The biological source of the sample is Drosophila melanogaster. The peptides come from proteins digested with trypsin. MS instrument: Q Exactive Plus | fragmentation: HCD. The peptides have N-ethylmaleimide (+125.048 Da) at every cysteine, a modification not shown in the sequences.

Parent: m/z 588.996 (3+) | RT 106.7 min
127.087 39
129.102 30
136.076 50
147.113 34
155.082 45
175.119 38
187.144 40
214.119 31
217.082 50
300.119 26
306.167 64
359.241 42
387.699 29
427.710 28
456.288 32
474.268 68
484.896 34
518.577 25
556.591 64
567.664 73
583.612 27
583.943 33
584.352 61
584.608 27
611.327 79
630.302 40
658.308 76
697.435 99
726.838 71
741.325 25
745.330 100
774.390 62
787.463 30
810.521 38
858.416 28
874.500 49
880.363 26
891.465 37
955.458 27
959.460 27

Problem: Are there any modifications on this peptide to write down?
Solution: Yes, the peptide has oxidation on M10 and oxidation on M13.

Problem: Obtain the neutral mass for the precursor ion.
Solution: From (m/z − 1.00728) × 3 we get 1763.966 Da.

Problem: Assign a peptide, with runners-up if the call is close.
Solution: RIVSQLLTLM(+15.99)DGM(+15.99)KK 0.99

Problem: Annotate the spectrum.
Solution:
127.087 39 b2-NH3++
129.102 30 y1-H2O
136.076 50 n/a
147.113 34 y1
155.082 45 n/a
175.119 38 n/a
187.144 40 n/a
214.119 31 n/a
217.082 50 n/a
300.119 26 n/a
306.167 64 n/a
359.241 42 n/a
387.699 29 n/a
427.710 28 y7++
456.288 32 b4
474.268 68 n/a
484.896 34 n/a
518.577 25 n/a
556.591 64 n/a
567.664 73 parent-CH4SO+++
583.612 27 n/a
583.943 33 n/a
584.352 61 b5
584.608 27 n/a
611.327 79 n/a
630.302 40 n/a
658.308 76 n/a
697.435 99 b6
726.838 71 n/a
741.325 25 y6
745.330 100 n/a
774.390 62 n/a
787.463 30 n/a
810.521 38 b7
858.416 28 n/a
874.500 49 n/a
880.363 26 n/a
891.465 37 y8-CH4SO
955.458 27 y8
959.460 27 n/a
Further peaks fit a co-eluting peptide: VNTHCEALYHDIAR (3+), giving y1 at 175.119, b2 at 214.119, y3 at 359.241, y4 at 474.268, y5 at 611.327, y6 at 774.390, b7 at 880.363